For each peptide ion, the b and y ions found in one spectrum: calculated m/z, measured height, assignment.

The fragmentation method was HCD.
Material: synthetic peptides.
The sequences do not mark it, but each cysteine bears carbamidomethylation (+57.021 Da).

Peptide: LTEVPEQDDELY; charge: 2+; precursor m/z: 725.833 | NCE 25
182.081 969 y1
215.139 160 b2
295.165 320 y2
344.182 549 b3
443.250 529 b4
654.262 20 y5
669.345 60 b6
782.320 50 y6
797.404 80 b7
912.431 30 b8
1008.416 999 y8
1027.458 50 b9
1107.484 30 y9
1156.500 719 b10
1269.584 250 b11

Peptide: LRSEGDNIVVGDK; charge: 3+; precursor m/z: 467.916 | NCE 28
147.113 90 y1
259.153 50 y5(2+)
262.140 80 y2
270.192 20 b2
319.161 360 y3
329.661 50 b6(2+)
386.683 110 b7(2+)
418.230 839 y4
443.225 70 b8(2+)
486.267 50 b4
517.298 969 y5
543.289 50 b5
630.382 80 y6
658.315 230 b6
772.358 999 b7
885.442 260 b8
984.511 40 b9

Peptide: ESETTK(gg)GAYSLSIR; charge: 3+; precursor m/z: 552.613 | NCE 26
175.119 60 y1
217.082 70 b2
244.663 40 y4(2+)
346.124 20 b3
369.711 180 y6(2+)
375.235 529 y3
447.172 20 b4
459.712 10 b8(2+)
488.319 460 y4
548.220 10 b5
554.809 210 y9(2+)
575.351 999 y5
605.333 160 y10(2+)
655.857 110 y11(2+)
720.378 70 y12(2+)
738.414 529 y6
763.894 40 y13(2+)
790.358 20 b6
809.452 80 y7
847.379 20 b7
866.473 210 y8
918.416 30 b8

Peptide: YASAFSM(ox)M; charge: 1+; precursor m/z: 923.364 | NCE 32
235.108 519 b2
297.094 999 y2
322.140 509 b3
384.126 789 y3
393.177 290 b4
531.194 290 y4
540.245 80 b5
627.277 60 b6
774.313 50 b7